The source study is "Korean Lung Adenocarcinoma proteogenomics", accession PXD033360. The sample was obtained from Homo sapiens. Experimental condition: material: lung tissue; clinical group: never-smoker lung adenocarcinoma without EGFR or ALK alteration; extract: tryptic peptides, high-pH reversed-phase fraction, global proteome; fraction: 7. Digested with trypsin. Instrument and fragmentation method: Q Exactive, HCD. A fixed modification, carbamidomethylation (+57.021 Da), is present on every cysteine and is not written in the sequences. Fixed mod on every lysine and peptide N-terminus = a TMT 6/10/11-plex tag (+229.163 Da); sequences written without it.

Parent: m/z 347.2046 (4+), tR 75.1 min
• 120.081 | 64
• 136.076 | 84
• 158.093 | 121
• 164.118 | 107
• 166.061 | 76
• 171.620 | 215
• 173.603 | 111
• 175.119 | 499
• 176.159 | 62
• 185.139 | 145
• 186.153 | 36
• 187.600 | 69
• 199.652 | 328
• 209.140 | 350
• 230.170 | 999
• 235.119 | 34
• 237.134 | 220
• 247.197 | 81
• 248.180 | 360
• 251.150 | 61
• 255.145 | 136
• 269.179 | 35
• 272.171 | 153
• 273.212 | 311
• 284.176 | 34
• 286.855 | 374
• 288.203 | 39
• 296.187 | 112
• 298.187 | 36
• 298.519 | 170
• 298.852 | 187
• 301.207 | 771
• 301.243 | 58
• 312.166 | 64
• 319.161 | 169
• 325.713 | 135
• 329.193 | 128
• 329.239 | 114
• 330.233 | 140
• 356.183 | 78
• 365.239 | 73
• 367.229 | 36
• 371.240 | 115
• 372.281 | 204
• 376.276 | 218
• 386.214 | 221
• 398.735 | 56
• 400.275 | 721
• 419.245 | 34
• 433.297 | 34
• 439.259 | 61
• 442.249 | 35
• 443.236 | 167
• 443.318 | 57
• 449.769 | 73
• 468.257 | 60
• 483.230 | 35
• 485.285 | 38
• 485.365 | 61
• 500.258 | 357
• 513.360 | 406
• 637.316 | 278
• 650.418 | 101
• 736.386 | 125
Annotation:
  158.09 y1-NH3
  175.12 y1
  209.14 int HV-CO
  230.17 whole tag
  237.13 int HV
  251.15 int LH
  255.15 y2-NH3
  272.17 y2
  273.21 a1
  296.19 b6(3+)
  301.21 b1
  312.17 y3-NH3
  319.16 y7(2+)
  325.71 b4(2+)
  329.19 y3
  372.28 a2
  386.21 y4
  400.28 b2
  443.24 y5
  483.23 y6-NH3
  485.37 a3
  500.26 y6
  513.36 b3
  637.32 y7
  650.42 b4
  736.39 y8
Matches:
1. AVLHVHGGGGPR (99%)
Elemental formula: C58[13C]4H101N20[15N]O15; Calculated mass: 1384.7891 Da; Precursor error: +0.2 ppm; Share of listed intensity explained: 64%; From protein: Basement membrane-specific heparan sulfate proteoglycan core protein (HSPG2, P98160); Position in protein: 1946-1957; Taxon: Homo sapiens